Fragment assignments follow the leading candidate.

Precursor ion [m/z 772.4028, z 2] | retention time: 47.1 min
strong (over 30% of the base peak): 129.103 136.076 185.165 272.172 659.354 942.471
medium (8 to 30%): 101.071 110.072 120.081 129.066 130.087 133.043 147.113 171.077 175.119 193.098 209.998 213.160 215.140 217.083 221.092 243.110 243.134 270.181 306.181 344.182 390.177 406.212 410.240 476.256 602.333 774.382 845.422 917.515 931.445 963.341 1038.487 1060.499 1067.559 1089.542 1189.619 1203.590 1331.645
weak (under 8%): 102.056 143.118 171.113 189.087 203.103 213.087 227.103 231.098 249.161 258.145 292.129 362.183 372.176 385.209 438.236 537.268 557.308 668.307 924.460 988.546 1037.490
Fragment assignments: 147.11 [y1 +K], 406.21 [y3 +MQ], 659.35 [y6 +GPV], 774.38 [y7 +N[+0.9840]], 845.42 [y8 +A], 1089.54 [y10 +FP], 1203.59 [y11 +N], 1331.65 [y13 +GA], 213.16 [b2 +VI], 270.18 [b3 +G], 602.33 [b6 +ANF], 942.47 [b10], 129.10 [y1-H2O], 130.09 [y1-NH3], 258.15 [y2-NH3], 438.24 [b5-NH3], 924.46 [b10-H2O], 185.17 [a2], 129.07 [internal GA], 143.12 [internal IG-CO], 171.11 [internal IG], 243.11 [internal GAN], 390.18 [internal GANF], 537.27 [internal PAN[+0.9840]GPV], 101.07 [Imm-Q], 120.08 [Imm-F]
What it could be:
1. VIGANFPAN[+0.9840]GPVMQK, 0.99
Formula: C69H110N18O20S
Share of listed intensity explained: 53%
Precursor neutral mass: 1542.791 Da
Order not shown by the fragments: V1-I2, P11-V12, M13-Q14

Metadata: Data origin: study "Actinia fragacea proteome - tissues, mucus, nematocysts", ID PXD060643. Taxon: Actinia fragacea. Sample conditions: extract: SDT buffer protein extract, trypsin digest. Digested with trypsin. For these measurements the instrument was Q Exactive HF and fragmentation was done by HCD.